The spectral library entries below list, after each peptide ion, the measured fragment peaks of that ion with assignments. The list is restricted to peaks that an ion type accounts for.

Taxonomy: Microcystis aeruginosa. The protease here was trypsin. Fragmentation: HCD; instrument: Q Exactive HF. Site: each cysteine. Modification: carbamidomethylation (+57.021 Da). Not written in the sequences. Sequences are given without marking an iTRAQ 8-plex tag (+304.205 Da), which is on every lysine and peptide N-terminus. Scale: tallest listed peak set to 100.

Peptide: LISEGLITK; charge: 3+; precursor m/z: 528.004
102.055 15 <imm(E)>
187.071 4 <int EG>
187.144 6 <int IT-28>
189.087 4 <int SE-28>
199.071 8 <int SE-18>
215.139 7 <int IT>
217.082 13 <int SE>
274.103 17 <int SEG>
276.685 9 <y2(2+)>
305.208 21 <whole tag>
387.187 3 <int ISEG>
390.297 12 <a1>
418.293 100 <b1>
451.314 58 <y1>
503.383 6 <a2>
531.377 57 <b2>
534.351 3 <y2-18>
552.362 89 <y2>
600.396 16 <b3-18>
618.411 16 <b3>
665.446 20 <y3>
719.458 3 <a4>
729.439 4 <b4-18>
747.451 14 <b4>
786.458 4 <b5-18>
804.473 89 <b5>
889.563 15 <a6>
917.556 26 <b6>
ID confidence: very high

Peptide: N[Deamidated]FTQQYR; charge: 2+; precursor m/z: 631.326
101.071 18 <imm(Q)>
112.087 14 <imm(R-17)>
136.076 19 <imm(Y)>
158.092 32 <y1-17>
175.119 100 <y1>
321.156 9 <y2-17>
420.235 79 <b1>
567.304 9 <b2>
842.415 78 <y6>
ID confidence: high

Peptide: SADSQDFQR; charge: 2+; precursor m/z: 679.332
101.072 14 <imm(Q)>
112.087 16 <imm(R-17)>
158.091 16 <y1-17>
175.119 86 <y1>
286.150 13 <y2-17>
305.208 51 <whole tag>
392.241 30 <b1>
450.246 100 <y3>
463.281 10 <b2>
578.303 36 <b3>
780.363 76 <y6>
895.386 11 <y7>
908.419 30 <b6>
966.419 15 <y8>
ID confidence: very high